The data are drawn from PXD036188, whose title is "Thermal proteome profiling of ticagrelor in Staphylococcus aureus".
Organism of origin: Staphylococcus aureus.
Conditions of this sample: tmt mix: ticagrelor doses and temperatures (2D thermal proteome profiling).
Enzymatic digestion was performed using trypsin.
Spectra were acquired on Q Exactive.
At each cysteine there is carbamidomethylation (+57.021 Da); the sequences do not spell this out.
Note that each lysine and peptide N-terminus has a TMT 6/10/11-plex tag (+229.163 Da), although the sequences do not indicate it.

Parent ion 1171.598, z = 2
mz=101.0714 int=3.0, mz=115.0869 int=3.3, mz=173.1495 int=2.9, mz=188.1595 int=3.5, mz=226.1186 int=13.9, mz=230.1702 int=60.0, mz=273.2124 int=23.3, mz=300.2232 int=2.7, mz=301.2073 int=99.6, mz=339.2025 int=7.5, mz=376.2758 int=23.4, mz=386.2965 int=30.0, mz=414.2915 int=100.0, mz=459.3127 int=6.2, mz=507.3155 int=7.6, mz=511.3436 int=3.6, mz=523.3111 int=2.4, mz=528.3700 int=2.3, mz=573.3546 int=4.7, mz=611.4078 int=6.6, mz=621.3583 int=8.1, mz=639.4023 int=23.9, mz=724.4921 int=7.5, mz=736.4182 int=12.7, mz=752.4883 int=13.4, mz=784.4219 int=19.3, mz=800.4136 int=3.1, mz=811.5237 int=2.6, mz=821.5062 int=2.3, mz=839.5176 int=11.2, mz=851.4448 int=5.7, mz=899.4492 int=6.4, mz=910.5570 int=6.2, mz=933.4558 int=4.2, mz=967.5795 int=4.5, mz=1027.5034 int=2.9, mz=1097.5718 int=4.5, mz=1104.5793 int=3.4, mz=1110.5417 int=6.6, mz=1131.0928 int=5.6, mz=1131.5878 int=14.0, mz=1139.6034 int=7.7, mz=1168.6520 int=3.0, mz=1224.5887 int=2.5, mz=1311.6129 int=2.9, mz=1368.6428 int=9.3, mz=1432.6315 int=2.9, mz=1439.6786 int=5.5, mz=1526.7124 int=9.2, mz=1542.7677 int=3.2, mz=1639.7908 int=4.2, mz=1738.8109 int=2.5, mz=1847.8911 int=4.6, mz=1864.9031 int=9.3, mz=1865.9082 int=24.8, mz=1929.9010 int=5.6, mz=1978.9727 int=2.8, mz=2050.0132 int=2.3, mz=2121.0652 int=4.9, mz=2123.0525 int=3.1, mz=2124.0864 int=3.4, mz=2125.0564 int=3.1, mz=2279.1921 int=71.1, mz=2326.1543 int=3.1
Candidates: {"ALPQLSAGSNM[Oxidation]QDYNMK": "99%"}
Molecular formula: C94[13C]8H166N24[15N]2O32S2
Cleavages seen: 15 of 16
Precursor neutral mass: 2341.181 Da
Residues whose order the peaks leave open: S9-N10
What each peak is: b2 = 414.2915, b1 = 301.2073, tag ion = 230.1702, a2 = 386.2965, b4 = 639.4023, y1 = 376.2758, a1 = 273.2124, y4 = 784.4219, int(PQ) = 226.1186, b5 = 752.4883, b6 = 839.5176, y10-64 = 1368.6428, y15-64 = 1864.9031, y12-64 = 1526.7124, y3 = 621.3583, precursor-64^2+ = 1139.6034, y2 = 507.3155, a5 = 724.4921, int(LPQ) = 339.2025, y7-64 = 1110.5417, a4 = 611.4078, y5 = 899.4492, b7 = 910.5570, y11-64 = 1439.6786, b8 = 967.5795, y13-64 = 1639.7908, b3 = 511.3436, b10 = 1168.6520, imm(Q) = 101.0714, y9-64 = 1311.6129, y10 = 1432.6315, y6 = 1027.5034, a6 = 811.5237, y8-64 = 1224.5887, b6-18 = 821.5062